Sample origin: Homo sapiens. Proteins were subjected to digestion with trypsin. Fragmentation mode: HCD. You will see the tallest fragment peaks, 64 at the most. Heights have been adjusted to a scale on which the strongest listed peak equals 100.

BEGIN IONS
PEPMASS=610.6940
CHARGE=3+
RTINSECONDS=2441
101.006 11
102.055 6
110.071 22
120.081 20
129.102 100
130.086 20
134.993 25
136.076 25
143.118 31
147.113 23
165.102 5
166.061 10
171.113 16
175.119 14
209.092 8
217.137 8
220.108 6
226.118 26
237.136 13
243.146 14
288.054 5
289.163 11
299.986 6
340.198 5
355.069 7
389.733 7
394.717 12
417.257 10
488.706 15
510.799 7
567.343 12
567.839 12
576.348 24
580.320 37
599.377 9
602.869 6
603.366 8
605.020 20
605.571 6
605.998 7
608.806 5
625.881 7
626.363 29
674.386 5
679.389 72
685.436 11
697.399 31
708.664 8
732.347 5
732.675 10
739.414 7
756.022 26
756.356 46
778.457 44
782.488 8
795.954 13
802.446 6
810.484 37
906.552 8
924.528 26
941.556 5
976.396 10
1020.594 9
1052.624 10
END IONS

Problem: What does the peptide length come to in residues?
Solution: Peptide length = 16 residues.

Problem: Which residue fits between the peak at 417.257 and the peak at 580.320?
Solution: The interval measures 163.063 and matches tyrosine (Y), residue mass 163.063.

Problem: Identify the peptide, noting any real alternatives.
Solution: RQIIDAINKVVYKGGR
Probability correct: 0.99

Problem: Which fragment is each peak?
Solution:
- 175.12: y1 +R
- 289.16: y3 +GG
- 417.26: y4 +K
- 580.32: y5 +Y
- 679.39: y6 +V
- 340.20: y6²⁺
- 778.46: y7 +V
- 389.73: y7²⁺
- 906.55: y8 +K
- 1020.59: y9 +N
- 510.80: y9²⁺
- 567.34: y10²⁺ +I
- 626.36: b5
- 697.40: b6 +A
- 810.48: b7 +I
- 924.53: b8 +N
- 1052.62: b9 +K
- 576.35: b10²⁺ +V
- 625.88: b11²⁺ +V
- 567.84: b10-NH3²⁺
- 782.49: a7
- 605.02: p-NH3³⁺
- 243.15: int NK
- 136.08: immonium Y

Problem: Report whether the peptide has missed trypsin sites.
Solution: After R1, K9 and K13; 3 in total.

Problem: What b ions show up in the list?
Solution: b5, b6, b7, b8, b9, b10 and b11.

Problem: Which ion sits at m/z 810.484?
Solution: The identity of the m/z 810.484 peak is b7: the first 7 residues (RQIIDAI), charge 1+.